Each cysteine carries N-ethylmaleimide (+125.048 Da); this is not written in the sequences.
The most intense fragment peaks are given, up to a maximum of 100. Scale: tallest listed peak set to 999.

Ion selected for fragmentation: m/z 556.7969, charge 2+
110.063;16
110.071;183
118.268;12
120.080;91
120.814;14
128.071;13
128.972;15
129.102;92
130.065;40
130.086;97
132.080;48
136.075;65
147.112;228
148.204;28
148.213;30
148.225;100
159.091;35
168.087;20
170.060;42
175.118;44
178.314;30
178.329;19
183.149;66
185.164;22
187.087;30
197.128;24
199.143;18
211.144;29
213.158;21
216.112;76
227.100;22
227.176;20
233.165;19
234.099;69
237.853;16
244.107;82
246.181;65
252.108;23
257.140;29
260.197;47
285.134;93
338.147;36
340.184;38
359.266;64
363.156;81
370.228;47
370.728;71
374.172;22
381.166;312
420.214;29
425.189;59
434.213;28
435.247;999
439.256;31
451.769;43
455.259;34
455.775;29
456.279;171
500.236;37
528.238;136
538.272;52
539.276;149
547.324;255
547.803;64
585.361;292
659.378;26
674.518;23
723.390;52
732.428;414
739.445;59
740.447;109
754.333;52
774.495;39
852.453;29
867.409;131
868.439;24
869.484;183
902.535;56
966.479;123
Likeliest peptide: GWHFPELVK (0.99)
Modifications: none
Elemental formula: C55H77N13O12
Error: -2.0 ppm
Explained intensity: 64%
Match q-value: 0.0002
Neutral mass: 1111.579 Da
Assignments:
immonium H 110.071
immonium F 120.080
y1-H2O 129.102
y1-NH3 130.086
y1 147.112
immonium W 159.091
internal LV-CO 185.164
internal LV 213.158
a2 216.112
internal PE 227.100
b2 244.107
y2 246.181
internal HF-CO 257.140
internal HF 285.134
internal PEL 340.184
y3 359.266
b3-H2O 363.156
internal FPE 374.172
b3 381.166
b7++ 434.213
y7++ 435.247
internal PELV 439.256
a4 500.236
b4 528.238
y5 585.361
y6 732.428
b6 754.333
y7-NH3 852.453
b7 867.409
y7 869.484
b8 966.479

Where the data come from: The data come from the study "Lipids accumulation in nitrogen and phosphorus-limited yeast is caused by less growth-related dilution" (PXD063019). Species in the dataset: Yarrowia lipolytica and Rhodotorula toruloides. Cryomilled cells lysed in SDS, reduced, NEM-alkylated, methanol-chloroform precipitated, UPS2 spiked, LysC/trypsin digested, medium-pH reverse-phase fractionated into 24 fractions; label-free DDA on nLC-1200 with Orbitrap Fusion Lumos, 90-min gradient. Sample conditions: strain: IFO0880; material: cells; method: label-free data-dependent acquisition, Orbitrap Fusion Lumos. For digestion, trypsin was used. Spectra were acquired by HCD fragmentation.